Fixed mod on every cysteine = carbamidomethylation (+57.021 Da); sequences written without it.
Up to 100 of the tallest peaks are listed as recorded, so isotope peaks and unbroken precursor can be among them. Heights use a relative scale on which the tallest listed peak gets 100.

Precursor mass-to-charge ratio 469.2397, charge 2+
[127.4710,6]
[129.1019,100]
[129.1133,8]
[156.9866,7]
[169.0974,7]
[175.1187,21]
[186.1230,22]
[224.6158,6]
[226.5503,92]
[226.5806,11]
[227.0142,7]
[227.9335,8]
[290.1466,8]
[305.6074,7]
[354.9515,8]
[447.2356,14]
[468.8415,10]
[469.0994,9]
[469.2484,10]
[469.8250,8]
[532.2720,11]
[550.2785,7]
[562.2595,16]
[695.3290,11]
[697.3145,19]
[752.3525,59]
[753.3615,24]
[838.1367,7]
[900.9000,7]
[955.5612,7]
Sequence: GKGYLEDR
Certainty: very strong
Alternative assignments: none
Mods: none
Theoretical neutral mass: 936.4665 Da
Precursor error: -1.8 ppm
Matched intensity: 32%
Residues the ladder does not order: G1-K2, L5-E6
Ions assigned: immonium R at 129.11, b2-NH3 at 169.10, y1 at 175.12, b2 at 186.12, y2 at 290.15, y4 at 532.27, y5 at 695.33, y6 at 752.35, y6 isotope at 753.36

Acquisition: The sample was prepared from Arabidopsis thaliana. Digestion protease: trypsin. Acquisition details: instrument Orbitrap Exploris 480, fragmentation HCD.